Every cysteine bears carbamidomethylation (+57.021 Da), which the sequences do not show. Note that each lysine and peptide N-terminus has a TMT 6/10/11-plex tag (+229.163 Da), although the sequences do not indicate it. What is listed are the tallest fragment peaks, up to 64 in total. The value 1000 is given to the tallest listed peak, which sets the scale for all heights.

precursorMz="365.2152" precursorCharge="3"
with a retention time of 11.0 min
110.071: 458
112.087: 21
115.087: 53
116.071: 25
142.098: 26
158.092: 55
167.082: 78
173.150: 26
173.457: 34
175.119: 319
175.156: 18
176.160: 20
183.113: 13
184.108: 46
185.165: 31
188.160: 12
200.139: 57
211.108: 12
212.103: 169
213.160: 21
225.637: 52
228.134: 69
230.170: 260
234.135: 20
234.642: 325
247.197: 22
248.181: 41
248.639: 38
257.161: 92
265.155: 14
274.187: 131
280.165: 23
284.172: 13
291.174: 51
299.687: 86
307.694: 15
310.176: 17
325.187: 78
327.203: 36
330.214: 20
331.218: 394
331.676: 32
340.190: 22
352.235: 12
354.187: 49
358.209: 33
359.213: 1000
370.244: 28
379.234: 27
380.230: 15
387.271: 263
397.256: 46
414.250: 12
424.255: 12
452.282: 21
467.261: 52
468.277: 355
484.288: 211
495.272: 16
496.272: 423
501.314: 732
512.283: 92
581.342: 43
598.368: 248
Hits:
1. EHPNLVR (very high, 99%)
Chemical formula: C45[13C]4H81N14[15N]O13
Calculated mass: 1092.6243 Da
Precursor error: -0.5 ppm
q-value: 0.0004
Observed mass: 1092.624 Da
Residues whose order the peaks leave open: none
What each peak is: 175.119 y1; 274.187 y2; 387.271 y3; 501.314 y4; 598.368 y5; 299.687 y5++; 359.213 b1; 496.272 b2; 248.639 b2++; 354.187 b4++; 158.092 y1-NH3; 257.161 y2-NH3; 370.244 y3-NH3; 484.288 y4-NH3; 581.342 y5-NH3; 291.174 y5-NH3++; 331.218 a1; 468.277 a2; 184.108 int(PN-CO); 185.165 int(LV-CO); 200.139 int(NL-CO); 212.103 int(PN); 213.160 int(LV); 228.134 int(NL); 325.187 int(PNL); 327.203 int(NLV); 424.255 int(PNLV); 110.071 imm. H; 112.087 imm. R-NH3; 230.170 cleaved tag

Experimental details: The sample comes from Homo sapiens. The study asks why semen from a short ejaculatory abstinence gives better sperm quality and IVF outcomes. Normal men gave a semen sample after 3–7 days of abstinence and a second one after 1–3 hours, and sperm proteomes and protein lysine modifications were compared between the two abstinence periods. Recorded for this sample: material: sperm from semen; clinical group: normal. Digestion: trypsin. The measurements used Orbitrap Fusion as the mass spectrometer and HCD for fragmentation.